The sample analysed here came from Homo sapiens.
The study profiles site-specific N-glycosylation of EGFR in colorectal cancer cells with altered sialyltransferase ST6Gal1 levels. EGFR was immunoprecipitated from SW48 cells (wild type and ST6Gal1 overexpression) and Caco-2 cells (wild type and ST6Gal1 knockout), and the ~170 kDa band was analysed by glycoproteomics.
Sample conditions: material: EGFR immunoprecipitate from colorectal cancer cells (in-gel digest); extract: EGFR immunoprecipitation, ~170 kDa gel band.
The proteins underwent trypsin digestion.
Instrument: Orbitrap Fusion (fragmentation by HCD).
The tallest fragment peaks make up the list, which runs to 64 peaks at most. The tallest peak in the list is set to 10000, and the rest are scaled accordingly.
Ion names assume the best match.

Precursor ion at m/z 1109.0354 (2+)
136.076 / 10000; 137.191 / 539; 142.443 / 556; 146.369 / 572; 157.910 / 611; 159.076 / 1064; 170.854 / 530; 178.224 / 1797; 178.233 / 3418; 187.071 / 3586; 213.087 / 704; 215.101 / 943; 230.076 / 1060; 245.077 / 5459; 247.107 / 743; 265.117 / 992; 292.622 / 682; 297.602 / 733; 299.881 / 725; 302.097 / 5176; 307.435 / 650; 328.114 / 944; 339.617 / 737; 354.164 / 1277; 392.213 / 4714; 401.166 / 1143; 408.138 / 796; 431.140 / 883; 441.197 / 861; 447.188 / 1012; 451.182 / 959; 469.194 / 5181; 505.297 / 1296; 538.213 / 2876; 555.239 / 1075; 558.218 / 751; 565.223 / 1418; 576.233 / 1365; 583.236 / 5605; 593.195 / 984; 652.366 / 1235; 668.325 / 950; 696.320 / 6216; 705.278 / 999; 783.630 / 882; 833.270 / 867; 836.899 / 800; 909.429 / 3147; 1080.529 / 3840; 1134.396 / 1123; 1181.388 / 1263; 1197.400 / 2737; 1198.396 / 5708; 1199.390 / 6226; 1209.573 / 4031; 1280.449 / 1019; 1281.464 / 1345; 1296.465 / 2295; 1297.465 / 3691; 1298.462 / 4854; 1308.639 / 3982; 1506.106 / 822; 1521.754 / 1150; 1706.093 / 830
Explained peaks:
| m/z | ion |
|---|---|
| 136.076 | immonium Y |
| 696.320 | b7 |
| 1308.639 | y10 |
| 1080.529 | y8 |
| 909.429 | b9 |
| 1521.754 | y12 |
| 668.325 | a7 |
Best match: (pyro)-QDIDLGAGREVFDYSHRQK (prob. 45%) / SSPHSPWSAASSWTSRRSSR (prob. 20%)
More than one sequence is compatible with the scan.